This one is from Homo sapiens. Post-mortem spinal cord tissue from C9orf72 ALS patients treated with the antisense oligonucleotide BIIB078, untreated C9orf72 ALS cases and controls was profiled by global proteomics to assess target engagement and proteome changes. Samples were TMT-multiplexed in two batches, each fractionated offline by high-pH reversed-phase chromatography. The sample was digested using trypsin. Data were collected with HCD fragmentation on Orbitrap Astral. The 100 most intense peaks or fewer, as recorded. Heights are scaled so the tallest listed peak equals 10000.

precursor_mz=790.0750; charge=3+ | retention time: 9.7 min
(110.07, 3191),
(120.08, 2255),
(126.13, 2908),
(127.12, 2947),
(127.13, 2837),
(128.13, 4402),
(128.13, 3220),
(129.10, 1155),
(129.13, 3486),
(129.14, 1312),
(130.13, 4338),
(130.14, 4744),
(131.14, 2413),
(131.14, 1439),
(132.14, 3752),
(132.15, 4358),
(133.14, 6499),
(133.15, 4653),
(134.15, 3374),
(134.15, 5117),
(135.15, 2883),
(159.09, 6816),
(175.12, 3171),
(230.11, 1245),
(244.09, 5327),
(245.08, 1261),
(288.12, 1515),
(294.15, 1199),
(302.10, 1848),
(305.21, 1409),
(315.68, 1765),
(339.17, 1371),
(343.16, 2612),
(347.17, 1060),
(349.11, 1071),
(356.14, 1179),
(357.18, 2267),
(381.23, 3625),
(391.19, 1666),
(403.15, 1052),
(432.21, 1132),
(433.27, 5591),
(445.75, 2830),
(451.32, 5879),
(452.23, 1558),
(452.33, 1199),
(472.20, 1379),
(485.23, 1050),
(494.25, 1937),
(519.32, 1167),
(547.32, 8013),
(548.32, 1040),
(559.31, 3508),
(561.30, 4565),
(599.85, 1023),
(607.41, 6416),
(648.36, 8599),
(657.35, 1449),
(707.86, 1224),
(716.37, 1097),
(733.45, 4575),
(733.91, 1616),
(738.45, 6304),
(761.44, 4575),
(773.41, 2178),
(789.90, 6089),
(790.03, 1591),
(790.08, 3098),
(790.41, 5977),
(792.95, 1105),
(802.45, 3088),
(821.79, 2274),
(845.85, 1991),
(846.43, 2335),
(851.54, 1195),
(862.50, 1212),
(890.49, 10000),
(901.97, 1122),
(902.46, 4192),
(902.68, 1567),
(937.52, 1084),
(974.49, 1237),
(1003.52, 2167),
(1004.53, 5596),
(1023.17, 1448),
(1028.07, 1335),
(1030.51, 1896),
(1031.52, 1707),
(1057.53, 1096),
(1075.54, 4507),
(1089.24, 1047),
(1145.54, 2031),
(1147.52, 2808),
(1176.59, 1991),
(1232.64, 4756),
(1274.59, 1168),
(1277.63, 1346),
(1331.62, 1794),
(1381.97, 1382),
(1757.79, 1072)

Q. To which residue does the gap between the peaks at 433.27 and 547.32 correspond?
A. Delta = 114.05; match: asparagine (N) (residue mass 114.04).

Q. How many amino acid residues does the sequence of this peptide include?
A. A total of 15 residues.

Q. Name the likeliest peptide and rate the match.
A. (tmtpro)-QNPEEQDEGWLMGVK(tmtpro)
Reliability: 99%

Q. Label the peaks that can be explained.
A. 547.32 -> b2, 159.09 -> immonium W, 133.14 -> tag reporter, 607.41 -> y3, 738.45 -> y4, 790.41 -> prec^3+ 13C, 451.32 -> y1, 433.27 -> b1, 134.15 -> tag reporter, 130.14 -> tag reporter, 133.15 -> tag reporter, 128.13 -> tag reporter, 132.15 -> tag reporter, 130.13 -> tag reporter, 902.46 -> b5, 132.14 -> tag reporter, 129.13 -> tag reporter, 134.15 -> tag reporter, 128.13 -> tag reporter, 790.08 -> prec^3+, 127.12 -> tag reporter, 126.13 -> tag reporter, 135.15 -> tag reporter, 127.13 -> tag reporter, 131.14 -> tag reporter, 773.41 -> b4, 1145.54 -> b7, 1030.51 -> b6, 302.10 -> int DEG, 1331.62 -> b9, 1031.52 -> b6 13C, 131.14 -> tag reporter, 305.21 -> tag ion, 129.14 -> tag reporter, 452.33 -> y1 13C, 851.54 -> y5, 356.14 -> int PEE, 1274.59 -> b8, 519.32 -> y6^2+, 548.32 -> b2 13C

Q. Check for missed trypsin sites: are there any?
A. None.